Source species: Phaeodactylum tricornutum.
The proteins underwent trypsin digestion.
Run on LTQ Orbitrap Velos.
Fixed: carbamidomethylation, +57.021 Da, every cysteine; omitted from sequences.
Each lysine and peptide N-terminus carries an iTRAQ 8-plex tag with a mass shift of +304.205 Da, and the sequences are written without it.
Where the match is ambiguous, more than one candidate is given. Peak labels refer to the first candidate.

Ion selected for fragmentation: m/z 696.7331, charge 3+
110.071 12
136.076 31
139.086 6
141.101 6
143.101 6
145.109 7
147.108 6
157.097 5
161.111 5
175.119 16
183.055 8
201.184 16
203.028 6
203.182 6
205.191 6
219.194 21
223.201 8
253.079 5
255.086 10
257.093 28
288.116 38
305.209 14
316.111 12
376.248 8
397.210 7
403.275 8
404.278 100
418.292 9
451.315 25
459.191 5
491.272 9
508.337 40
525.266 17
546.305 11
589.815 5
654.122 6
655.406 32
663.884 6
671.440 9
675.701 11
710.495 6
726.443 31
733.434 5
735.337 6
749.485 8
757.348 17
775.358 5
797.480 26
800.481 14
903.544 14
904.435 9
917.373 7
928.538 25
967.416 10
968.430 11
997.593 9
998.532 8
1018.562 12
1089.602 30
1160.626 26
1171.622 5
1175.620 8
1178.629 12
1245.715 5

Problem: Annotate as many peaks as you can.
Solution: [(451.32, "y1"), (508.34, "y2"), (655.41, "y3"), (726.44, "y4"), (797.48, "y5"), (997.59, "y7"), (404.28, "b1"), (671.44, "b4"), (800.48, "b5"), (928.54, "b6"), (1178.63, "b8"), (1160.63, "b8-H2O"), (397.21, "PGLE internal"), (525.27, "PGLEQ internal"), (136.08, "imm Y"), (305.21, "cleaved tag")]

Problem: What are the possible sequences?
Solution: VPGLEQYSIAAFGK (very high, 99%)